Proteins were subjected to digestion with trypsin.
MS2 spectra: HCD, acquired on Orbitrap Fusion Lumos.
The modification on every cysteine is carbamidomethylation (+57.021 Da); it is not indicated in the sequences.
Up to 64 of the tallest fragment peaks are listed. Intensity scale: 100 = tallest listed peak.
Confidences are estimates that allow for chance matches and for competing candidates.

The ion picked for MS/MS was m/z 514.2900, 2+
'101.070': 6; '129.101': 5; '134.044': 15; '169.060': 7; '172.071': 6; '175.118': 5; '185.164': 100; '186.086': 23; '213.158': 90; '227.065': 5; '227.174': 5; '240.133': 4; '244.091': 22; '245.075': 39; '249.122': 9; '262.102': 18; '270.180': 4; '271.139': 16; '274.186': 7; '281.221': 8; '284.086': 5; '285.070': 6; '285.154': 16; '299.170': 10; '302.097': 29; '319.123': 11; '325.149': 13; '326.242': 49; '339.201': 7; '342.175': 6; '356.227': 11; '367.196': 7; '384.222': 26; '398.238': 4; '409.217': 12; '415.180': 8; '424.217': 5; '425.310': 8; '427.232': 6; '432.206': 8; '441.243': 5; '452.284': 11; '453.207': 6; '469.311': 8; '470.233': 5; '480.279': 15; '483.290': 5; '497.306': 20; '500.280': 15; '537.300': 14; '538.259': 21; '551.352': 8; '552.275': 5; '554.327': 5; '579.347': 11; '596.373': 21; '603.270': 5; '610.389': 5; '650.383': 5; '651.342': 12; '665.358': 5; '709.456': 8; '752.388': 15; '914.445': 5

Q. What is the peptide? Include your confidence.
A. VILVGNLGQD
Confidence: confident, 99%

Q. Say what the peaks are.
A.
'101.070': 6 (Imm-Q); '129.101': 5 (n/a); '134.044': 15 (y1); '169.060': 7 (n/a); '172.071': 6 (int GN); '175.118': 5 (n/a); '185.164': 100 (a2); '186.086': 23 (int GQ); '213.158': 90 (b2); '227.065': 5 (n/a); '227.174': 5 (int IL); '240.133': 4 (n/a); '244.091': 22 (y2-H2O); '245.075': 39 (y2-NH3); '249.122': 9 (n/a); '262.102': 18 (y2); '270.180': 4 (int LVG); '271.139': 16 (int VGN); '274.186': 7 (n/a); '281.221': 8 (n/a); '284.086': 5 (n/a); '285.070': 6 (n/a); '285.154': 16 (int GNL); '299.170': 10 (int LGQ); '302.097': 29 (y3-NH3); '319.123': 11 (y3); '325.149': 13 (n/a); '326.242': 49 (b3); '339.201': 7 (n/a); '342.175': 6 (int GNLG); '356.227': 11 (n/a); '367.196': 7 (n/a); '384.222': 26 (int LVGN); '398.238': 4 (n/a); '409.217': 12 (n/a); '415.180': 8 (y4-NH3); '424.217': 5 (n/a); '425.310': 8 (b4); '427.232': 6 (n/a); '432.206': 8 (y4); '441.243': 5 (n/a); '452.284': 11 (n/a); '453.207': 6 (n/a); '469.311': 8 (n/a); '470.233': 5 (n/a); '480.279': 15 (n/a); '483.290': 5 (n/a); '497.306': 20 (n/a); '500.280': 15 (n/a); '537.300': 14 (n/a); '538.259': 21 (n/a); '551.352': 8 (n/a); '552.275': 5 (n/a); '554.327': 5 (n/a); '579.347': 11 (b6-NH3); '596.373': 21 (b6); '603.270': 5 (y6); '610.389': 5 (n/a); '650.383': 5 (n/a); '651.342': 12 (n/a); '665.358': 5 (n/a); '709.456': 8 (b7); '752.388': 15 (n/a); '914.445': 5 (n/a)

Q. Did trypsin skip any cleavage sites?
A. Zero.

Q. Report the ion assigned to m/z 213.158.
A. m/z 213.158 = b2; the first 2 residues (VI), charge 1+.

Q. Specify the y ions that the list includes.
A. y1, y2, y3, y4 and y6.